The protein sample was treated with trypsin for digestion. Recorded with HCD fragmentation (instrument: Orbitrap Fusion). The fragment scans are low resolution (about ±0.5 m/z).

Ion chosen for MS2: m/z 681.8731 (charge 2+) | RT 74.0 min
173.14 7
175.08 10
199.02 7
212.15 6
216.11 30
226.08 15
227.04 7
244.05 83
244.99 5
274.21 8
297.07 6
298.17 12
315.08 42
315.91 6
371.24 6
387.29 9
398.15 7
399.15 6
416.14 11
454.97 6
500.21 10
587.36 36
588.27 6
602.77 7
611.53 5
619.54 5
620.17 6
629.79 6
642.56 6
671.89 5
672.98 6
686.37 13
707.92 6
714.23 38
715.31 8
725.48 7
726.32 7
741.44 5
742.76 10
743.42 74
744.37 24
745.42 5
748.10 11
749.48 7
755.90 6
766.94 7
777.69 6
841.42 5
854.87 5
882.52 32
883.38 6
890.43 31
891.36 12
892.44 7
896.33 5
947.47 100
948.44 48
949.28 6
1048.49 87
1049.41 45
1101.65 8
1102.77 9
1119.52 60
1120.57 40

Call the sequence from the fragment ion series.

Taking the precursor at m/z 681.8731 with its charge of 2+, we get a neutral mass of 1361.732 Da.

y fragments, read from the C-terminus, starting with one water and one proton (19.018):
y1 175.08: +156.06 = R
y2 274.21: +99.13 = V
y3 387.29: +113.08 = L/I
y4 500.21: +112.92 = L/I
y5 587.36: +87.15 = S
y6 686.37: +99.01 = V
y7 743.42: +57.05 = G
y8 890.43: +147.01 = F
y9 947.47: +57.04 = G
y10 1048.49: +101.02 = T
y11 1119.52: +71.03 = A
Remaining mass between the last y ion and MH+: 243.22 = possibly D + K/Q, or E + N, or G + W, or R + S (order not shown)

We read the b series from the N-terminus, starting from a proton (1.007):
b2 244.05: +243.04 = possibly D + K/Q, or E + N, or G + W, or R + S (order not shown)
b3 315.08: +71.03 = A
b4 416.14: +101.06 = T
b6 620.17: +204.03 = possibly F + G, or G + M(+15.99) (order not shown)

Putting the steps together: [243.04 Da]ATGFGVSLLVR. This is not a full sequence. L is written for L/I.

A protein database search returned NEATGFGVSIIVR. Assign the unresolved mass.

243.04 Da is NE, whose residues add up to 243.086.
Whole peptide: calculated 1361.730 Da, measured 1361.732.

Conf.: secure
Peaks accounted for: 175.08: y1 | 274.21: y2 | 387.29: y3 | 500.21: y4 | 587.36: y5 | 686.37: y6 | 743.42: y7 | 890.43: y8 | 947.47: y9 | 1048.49: y10 | 1119.52: y11 | 244.05: b2 | 315.08: b3 | 416.14: b4 | 620.17: b6 | 725.48: y7-H2O | 726.32: y7-NH3 | 1101.65: y11-H2O | 226.08: b2-H2O | 297.07: b3-H2O | 298.17: b3-NH3 | 398.15: b4-H2O | 216.11: a2 | 672.98: precursor-H2O 2+ | 588.27: y5 13C | 744.37: y7 13C | 891.36: y8 13C | 948.44: y9 13C | 1049.41: y10 13C | 1120.57: y11 13C